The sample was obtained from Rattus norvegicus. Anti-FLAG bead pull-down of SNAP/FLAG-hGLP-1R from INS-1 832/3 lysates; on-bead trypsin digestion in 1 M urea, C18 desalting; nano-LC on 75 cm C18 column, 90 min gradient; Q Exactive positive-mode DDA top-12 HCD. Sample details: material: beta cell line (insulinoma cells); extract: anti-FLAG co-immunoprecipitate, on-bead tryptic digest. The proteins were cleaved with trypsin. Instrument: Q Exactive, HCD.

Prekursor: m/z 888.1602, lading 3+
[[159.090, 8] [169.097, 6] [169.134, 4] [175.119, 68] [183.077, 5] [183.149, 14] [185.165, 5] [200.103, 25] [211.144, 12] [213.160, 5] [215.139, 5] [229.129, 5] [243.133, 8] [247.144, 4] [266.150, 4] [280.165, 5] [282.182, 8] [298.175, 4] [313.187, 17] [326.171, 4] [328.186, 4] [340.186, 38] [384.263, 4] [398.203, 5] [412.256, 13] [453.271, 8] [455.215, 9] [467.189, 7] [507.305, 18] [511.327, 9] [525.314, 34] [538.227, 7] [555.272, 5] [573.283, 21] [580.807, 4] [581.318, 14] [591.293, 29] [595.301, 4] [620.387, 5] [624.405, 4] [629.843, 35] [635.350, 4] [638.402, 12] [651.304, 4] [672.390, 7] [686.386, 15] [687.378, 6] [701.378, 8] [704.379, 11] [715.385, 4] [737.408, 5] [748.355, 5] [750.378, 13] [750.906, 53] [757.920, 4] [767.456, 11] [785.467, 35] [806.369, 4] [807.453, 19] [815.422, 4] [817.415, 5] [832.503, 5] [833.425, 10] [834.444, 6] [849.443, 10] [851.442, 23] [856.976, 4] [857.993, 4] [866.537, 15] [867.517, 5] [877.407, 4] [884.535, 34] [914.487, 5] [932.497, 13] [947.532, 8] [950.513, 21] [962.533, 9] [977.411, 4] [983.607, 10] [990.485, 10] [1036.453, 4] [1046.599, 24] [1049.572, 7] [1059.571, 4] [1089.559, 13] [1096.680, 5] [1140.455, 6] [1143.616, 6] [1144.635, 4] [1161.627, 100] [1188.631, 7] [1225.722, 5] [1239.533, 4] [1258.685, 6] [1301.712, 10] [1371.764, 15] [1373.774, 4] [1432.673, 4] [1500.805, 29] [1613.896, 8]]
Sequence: AQLVVIAHDVDPIELVVFLPALC(+31.99)R
Assignment confidence: 0.85
Could also be: anything else [0.15]
Molecular formula: C122H200N30O34S
Calculated monoisotopic mass: 2661.4564 Da
Share of listed intensity explained: 60%
Bonds covered: 18 of 23
Measured neutral mass: 2661.459 Da
Residues whose order the peaks leave open: A1-Q2, A7-H8, P20-C23
Annotated peaks: 175.12 y1; 591.29 y5; 704.38 y6; 851.44 y7; 950.51 y8; 1049.57 y9; 200.10 b2; 313.19 b3; 412.26 b4; 511.33 b5; 624.41 b6; 832.50 b8; 947.53 b9; 1046.60 b10; 1161.63 b11; 581.32 b11^2; 1258.69 b12; 629.84 b12^2; 1371.76 b13; 686.39 b13^2; 1500.81 b14; 750.91 b14^2; 1613.90 b15; 807.45 b15^2; 856.98 b16^2; 183.08 b2-NH3; 1143.62 b11-H2O; 384.26 a4; 169.10 int(PA); 183.15 int(PI-CO); 185.17 int(LV-CO); 211.14 int(PI); 213.16 int(LV); 215.14 int(IE-CO); 243.13 int(IE); 247.14 int(VF); 282.18 int(LPA); 326.17 int(DPI); 340.19 int(PIE); 453.27 int(PIEL); 455.22 int(DPIE); 467.19 int(HDVD)